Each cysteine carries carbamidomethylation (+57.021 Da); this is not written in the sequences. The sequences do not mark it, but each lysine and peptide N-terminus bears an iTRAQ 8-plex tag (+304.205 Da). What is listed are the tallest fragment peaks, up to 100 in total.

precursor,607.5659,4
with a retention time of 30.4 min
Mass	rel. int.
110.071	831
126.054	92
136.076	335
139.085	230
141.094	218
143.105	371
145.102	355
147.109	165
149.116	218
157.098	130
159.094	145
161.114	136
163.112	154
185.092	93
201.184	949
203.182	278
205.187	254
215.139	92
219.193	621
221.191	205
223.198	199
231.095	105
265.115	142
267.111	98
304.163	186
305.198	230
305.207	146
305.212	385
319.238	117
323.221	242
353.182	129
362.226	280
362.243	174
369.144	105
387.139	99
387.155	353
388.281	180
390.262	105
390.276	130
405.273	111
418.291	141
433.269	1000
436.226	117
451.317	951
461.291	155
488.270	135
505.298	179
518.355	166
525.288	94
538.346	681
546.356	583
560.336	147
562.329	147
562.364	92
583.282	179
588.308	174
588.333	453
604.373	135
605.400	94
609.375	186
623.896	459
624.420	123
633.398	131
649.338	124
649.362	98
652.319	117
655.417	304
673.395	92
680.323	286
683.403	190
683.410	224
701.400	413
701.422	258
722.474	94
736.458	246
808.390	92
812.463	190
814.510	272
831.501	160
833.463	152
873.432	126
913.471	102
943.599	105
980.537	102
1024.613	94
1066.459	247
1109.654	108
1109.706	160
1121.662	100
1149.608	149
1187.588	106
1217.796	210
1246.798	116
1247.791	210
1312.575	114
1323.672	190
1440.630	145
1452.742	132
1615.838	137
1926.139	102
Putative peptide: QLHEYETELEDERK (confidence 0.99)
PTMs: only the fixed ones
Elemental formula: C91[13C]14H167N27[15N]2O36
Precursor mass error: -8.0 ppm
Intensity explained: 28%
Bond coverage: 8 of 13
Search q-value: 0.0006
From protein: Myosin heavy chain 11 (MYH11, A0ABI7XLU1)
Residues: 1604-1617
Peak annotations: 451.317 is y1 +K, 736.458 is y3 +ER, 980.537 is y5 +ED, 1452.742 is y9, 1615.838 is y10 +Y, 433.269 is b1 +Q, 546.356 is b2 +L, 683.410 is b3 +H, 812.463 is b4 +E, 488.270 is b5(2+) +Y, 833.463 is y4-18, 1187.588 is b7-18, 405.273 is a1, 518.355 is a2, 655.417 is a3, 110.071 is immonium H, 136.076 is immonium Y, 305.212 is whole tag

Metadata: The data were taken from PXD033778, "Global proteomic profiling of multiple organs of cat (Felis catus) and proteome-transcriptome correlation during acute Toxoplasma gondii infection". Species: Felis catus. Sample conditions: time: 7 days post-infection. The protease used was trypsin. Source instrument: TripleTOF 5600.